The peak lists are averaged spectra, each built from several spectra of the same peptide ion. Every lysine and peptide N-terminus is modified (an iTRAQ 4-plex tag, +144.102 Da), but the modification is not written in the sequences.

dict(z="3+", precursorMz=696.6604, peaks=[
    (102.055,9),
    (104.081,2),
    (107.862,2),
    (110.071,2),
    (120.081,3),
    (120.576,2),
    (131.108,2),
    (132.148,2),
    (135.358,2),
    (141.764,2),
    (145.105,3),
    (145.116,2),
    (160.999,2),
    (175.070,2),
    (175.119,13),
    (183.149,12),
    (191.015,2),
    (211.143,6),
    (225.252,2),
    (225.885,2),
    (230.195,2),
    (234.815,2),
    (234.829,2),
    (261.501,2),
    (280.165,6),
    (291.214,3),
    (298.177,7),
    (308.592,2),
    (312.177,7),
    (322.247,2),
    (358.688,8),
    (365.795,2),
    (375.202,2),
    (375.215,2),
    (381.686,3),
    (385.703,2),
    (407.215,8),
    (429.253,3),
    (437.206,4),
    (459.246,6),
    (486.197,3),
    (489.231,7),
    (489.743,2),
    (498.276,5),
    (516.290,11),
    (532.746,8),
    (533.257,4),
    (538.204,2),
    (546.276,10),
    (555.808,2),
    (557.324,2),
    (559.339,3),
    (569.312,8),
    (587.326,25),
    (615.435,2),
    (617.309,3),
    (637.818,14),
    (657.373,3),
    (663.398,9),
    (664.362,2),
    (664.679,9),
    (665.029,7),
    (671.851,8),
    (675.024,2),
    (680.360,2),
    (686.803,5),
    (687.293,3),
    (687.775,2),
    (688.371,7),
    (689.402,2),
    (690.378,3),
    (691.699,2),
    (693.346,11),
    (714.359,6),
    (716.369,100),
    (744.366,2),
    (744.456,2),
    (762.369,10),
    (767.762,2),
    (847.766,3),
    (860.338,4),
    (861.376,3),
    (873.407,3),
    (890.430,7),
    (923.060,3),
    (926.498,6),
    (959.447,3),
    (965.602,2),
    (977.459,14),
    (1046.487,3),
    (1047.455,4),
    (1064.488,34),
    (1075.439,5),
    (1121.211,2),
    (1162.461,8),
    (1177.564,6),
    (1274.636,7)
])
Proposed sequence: LGGGSAEPLSSQS(+79.97)FSFHR [0.98]
Modifications: phosphorylation on S13; Formula: C85[13C]3H135N25[15N]O31P; Theoretical neutral mass: 2086.9595 Da; Bond coverage: 12 of 17; Organism: Mus musculus
Peak annotations:
175.119,y1
312.177,y2
459.246,y3
546.276,y4
693.346,y5
860.338,y6
1075.439,y8
1162.461,y9
686.803,y11++
429.253,b4
516.290,b5
587.326,b6
716.369,b7
926.498,b9
762.369,y6-H3PO4
381.686,y6-H3PO4++
890.430,y7-H3PO4
486.197,y7-NH3++
977.459,y8-H3PO4
489.231,y8-H3PO4++
1064.488,y9-H3PO4
532.746,y9-H3PO4++
1177.564,y10-H3PO4
1274.636,y11-H3PO4
637.818,y11-H3PO4++
498.276,b5-H2O
569.312,b6-H2O
230.195,a1
559.339,a6
688.371,a7
175.070,SS internal
183.149,PL-CO internal
211.143,PL internal
280.165,PLS-H2O internal
298.177,PLS internal
102.055,imm(E)
110.071,imm(H)
120.081,imm(F)
145.105,whole tag
533.257,y9-H3PO4++ iso1
687.293,y11++ iso1

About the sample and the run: Source species: Mus musculus. Fragmentation was done with HCD.